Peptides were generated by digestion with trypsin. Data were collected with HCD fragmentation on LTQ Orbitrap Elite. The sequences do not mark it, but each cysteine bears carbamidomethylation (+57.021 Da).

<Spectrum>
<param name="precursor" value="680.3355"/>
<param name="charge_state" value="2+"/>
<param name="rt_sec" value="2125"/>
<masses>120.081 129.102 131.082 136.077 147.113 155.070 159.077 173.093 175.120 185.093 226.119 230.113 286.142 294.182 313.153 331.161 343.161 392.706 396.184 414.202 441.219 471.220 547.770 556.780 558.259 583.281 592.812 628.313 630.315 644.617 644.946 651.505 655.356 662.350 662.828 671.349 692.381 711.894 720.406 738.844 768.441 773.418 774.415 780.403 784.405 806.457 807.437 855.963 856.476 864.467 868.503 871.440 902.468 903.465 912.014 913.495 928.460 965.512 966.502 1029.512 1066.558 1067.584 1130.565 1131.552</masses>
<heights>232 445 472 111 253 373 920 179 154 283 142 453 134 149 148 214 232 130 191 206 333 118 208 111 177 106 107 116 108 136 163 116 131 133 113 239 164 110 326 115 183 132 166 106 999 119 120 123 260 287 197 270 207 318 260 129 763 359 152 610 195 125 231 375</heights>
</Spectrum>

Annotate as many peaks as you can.
y1 147.11
y2 294.18
y3 441.22
y6 784.41
y6^2 392.71
y7 871.44
y8 928.46
y9 1029.51
y10 1130.57
b2 159.08
b3 230.11
b4 331.16
y1-H2O 129.10
y6-CH4SO 720.41
y7-CH4SO 807.44
y8-CH4SO 864.47
y9-CH4SO 965.51
y10-CH4SO 1066.56
y10-H2O^2 556.78
y12-NH3^2 628.31
b4-H2O 313.15
b5-H2O 414.20
b6-H2O 471.22
b7-H2O 558.26
a2 131.08
internal-AT 173.09
internal-SP 185.09
internal-TGSP 343.16
immonium F 120.08

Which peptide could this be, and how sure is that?
SAATTGSPFVM[Oxidation]FK - confident, 99%

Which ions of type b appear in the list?
b2, b3 and b4.

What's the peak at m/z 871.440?
Ion y7 is the peak at m/z 871.440: the last 7 residues (SPFVMFK), charge 1+.

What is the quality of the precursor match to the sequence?
The theoretical value, m/z 680.3343, yields a relative error of +1.8 ppm.